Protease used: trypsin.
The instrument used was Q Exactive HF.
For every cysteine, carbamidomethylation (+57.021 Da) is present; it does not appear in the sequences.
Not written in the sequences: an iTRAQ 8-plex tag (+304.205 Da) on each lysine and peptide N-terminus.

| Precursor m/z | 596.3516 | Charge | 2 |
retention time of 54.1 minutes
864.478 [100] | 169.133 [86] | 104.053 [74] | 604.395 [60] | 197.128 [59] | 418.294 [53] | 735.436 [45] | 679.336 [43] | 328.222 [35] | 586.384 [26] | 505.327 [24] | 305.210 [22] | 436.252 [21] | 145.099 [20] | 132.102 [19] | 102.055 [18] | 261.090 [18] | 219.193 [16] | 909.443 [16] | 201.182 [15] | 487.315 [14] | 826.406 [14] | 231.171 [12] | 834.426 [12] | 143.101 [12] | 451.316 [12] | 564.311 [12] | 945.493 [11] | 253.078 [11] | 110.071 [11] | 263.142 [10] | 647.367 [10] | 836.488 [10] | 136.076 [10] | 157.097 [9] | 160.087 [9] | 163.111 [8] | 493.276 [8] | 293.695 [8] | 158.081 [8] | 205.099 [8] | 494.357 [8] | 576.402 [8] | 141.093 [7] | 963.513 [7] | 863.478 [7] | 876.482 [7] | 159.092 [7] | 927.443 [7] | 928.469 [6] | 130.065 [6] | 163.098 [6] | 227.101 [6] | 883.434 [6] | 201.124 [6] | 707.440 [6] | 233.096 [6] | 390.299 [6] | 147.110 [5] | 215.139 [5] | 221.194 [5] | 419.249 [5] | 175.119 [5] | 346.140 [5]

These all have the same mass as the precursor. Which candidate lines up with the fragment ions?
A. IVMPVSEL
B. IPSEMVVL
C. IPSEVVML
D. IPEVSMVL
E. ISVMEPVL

It is E, ISVMEPVL.

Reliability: near certain, 99%
Identified fragments:
864.478	b_5
169.133	int. PV-CO
104.053	immonium M
604.395	b_3
197.128	int. PV
418.294	b_1
735.436	b_4
328.222	y_3
586.384	b_3-H2O
505.327	b_2
305.210	tag ion
132.102	y_1
102.055	immonium E
261.090	int. ME
487.315	b_2-H2O
231.171	y_2
836.488	a_5
576.402	a_3
227.101	int. EP
707.440	a_4
233.096	int. ME-CO
390.299	a_1